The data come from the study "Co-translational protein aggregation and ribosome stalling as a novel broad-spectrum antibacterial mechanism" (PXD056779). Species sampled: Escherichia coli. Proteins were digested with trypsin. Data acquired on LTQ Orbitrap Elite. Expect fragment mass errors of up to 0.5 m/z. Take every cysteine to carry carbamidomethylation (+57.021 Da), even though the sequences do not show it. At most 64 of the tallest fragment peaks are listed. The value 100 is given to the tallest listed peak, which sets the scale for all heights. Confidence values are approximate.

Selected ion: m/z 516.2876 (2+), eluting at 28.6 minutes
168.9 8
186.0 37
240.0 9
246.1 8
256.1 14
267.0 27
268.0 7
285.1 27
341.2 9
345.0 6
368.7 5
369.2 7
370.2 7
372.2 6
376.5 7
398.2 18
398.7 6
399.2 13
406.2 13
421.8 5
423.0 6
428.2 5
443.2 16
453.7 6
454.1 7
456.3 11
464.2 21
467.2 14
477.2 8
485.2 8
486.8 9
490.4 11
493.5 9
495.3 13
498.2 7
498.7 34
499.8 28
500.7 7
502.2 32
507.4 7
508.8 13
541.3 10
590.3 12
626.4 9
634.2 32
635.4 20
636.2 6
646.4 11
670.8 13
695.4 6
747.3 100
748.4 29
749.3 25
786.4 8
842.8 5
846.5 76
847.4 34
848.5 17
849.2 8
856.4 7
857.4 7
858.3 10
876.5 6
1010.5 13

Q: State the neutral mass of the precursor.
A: With 1.00728 as the proton mass, (m/z − 1.00728) × 2 = 1030.561 Da.

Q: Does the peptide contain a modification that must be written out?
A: No, none to report.

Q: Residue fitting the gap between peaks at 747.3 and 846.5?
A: The step is 99.2; valine (V) has residue mass 99.1 and matches it.

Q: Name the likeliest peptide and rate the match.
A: GKVLDICAR
P(correct): 99%
Close rivals: -

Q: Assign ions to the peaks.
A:
m/z 246.1: y(2)
m/z 406.2: y(3)
m/z 634.2: y(5)
m/z 747.3: y(6)
m/z 846.5: y(7)
m/z 186.0: b(2)
m/z 285.1: b(3)
m/z 398.2: b(4)
m/z 626.4: b(6)
m/z 786.4: b(7)
m/z 857.4: b(8)
m/z 502.2: y(4)-NH3
m/z 485.2: a(5)
m/z 507.4: precursor-H2O²⁺
m/z 748.4: y(6) 13C
m/z 847.4: y(7) 13C

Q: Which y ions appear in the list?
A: y2, y3, y5, y6 and y7.